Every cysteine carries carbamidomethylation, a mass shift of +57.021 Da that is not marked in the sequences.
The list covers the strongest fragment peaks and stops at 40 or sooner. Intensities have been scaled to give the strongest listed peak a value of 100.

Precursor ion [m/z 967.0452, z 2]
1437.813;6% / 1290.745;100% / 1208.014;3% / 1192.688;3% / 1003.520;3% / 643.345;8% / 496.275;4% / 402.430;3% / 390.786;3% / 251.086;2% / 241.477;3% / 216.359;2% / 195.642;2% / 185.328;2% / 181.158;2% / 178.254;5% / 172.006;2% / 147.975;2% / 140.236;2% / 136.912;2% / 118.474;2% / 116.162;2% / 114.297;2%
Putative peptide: VDPALFPPVPLFTAVPSR(+10.01) (low, 60%)
Neutral mass: 1932.076 Da
Peak annotations: 1290.75 y12, 643.35 b6, 1437.81 y13, 496.28 b5

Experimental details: The material is from Homo sapiens. For digestion, trypsin was used. The measurements were made on Orbitrap Fusion Lumos. Fragments with a clear isotope pattern were recalculated as singly charged ions.